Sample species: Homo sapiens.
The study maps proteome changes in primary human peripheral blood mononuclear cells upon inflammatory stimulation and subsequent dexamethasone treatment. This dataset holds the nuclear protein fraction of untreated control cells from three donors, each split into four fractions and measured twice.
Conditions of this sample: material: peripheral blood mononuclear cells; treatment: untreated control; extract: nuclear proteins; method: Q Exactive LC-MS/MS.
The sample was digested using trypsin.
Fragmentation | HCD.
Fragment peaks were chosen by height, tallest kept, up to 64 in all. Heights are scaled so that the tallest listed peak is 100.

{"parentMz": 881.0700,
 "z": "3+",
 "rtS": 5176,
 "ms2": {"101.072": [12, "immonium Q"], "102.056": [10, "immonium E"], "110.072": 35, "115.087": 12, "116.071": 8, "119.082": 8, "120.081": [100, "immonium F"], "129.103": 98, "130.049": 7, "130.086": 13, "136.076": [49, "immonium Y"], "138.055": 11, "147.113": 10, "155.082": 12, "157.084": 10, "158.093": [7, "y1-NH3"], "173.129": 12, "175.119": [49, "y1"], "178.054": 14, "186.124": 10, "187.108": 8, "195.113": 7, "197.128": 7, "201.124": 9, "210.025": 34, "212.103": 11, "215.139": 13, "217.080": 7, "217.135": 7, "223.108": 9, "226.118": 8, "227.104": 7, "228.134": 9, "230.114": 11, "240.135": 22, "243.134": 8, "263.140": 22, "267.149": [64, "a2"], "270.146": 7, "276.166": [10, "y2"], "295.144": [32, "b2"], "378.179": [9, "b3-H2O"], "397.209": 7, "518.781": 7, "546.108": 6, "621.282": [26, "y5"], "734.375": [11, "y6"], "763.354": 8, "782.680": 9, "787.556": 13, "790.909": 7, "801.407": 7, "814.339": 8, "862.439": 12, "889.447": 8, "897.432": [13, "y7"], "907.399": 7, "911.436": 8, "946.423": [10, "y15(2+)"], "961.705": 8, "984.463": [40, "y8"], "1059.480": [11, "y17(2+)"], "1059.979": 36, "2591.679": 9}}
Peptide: FFTQPEKDFC(cam)NDKSYISEETR
Est. probability: 90%
Modified residues: carbamidomethylation on C10; Formula: C116H169N29O40S; Calculated monoisotopic mass: 2640.1802 Da; Mass error: +3.0 ppm; Backbone bonds with an ion: 9 of 20; Protein: Sister chromatid cohesion protein PDS5 homolog A (PDS5A, Q29RF7); Observed mass: 2640.188 Da; Residues whose order the peaks leave open: T3-Q4, P5-E6, K7-K13, S17-E19